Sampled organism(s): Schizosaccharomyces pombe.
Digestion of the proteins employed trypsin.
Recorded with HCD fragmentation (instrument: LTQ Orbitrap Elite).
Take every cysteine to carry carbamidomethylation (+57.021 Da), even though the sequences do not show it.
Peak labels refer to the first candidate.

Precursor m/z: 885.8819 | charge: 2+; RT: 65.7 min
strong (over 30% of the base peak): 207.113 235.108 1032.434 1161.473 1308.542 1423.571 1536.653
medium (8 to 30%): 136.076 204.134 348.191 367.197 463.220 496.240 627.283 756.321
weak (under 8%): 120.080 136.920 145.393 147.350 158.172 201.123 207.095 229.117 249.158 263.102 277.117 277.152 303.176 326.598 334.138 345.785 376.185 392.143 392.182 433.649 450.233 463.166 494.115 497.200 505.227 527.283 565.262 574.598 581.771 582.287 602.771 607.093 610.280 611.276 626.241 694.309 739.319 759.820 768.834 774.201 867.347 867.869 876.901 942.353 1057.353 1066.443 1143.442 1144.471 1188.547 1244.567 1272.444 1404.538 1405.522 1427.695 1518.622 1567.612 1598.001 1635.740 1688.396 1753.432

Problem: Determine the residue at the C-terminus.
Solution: K, lysine.

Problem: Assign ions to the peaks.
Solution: 120.080 [imm F] | 136.076 [imm Y] | 201.123 [internal ID-28] | 204.134 [y2] | 207.113 [a2] | 229.117 [internal ID] | 235.108 [b2] | 249.158 [internal YI-28] | 263.102 [internal DF] | 277.117 [internal FE] | 277.152 [internal YI] | 348.191 [b3] | 367.197 [y3] | 376.185 [internal IDF] | 392.143 [internal DFE] | 392.182 [internal YID] | 463.220 [b4] | 496.240 [y4] | 505.227 [internal IDFE] | 582.287 [a5] | 610.280 [b5] | 627.283 [y5] | 739.319 [b6] | 756.321 [y6] | 759.820 [y12-18^2] | 768.834 [y12^2] | 867.347 [y7-18] | 1032.434 [y8] | 1144.471 [b9] | 1161.473 [y9] | 1308.542 [y10] | 1423.571 [y11] | 1518.622 [y12-18] | 1536.653 [y12] | 1567.612 [b12]

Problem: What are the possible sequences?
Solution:
1. AYIDFEFEEMEYGK 0.99

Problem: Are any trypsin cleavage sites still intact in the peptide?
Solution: It has none.

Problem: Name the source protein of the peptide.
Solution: Pre-mRNA-splicing factor cwf4 (cwf4, P87312), residues 509 to 522.

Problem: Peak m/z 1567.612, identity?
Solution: m/z 1567.612: b12, the first 12 residues (AYIDFEFEEMEY), charge 1+.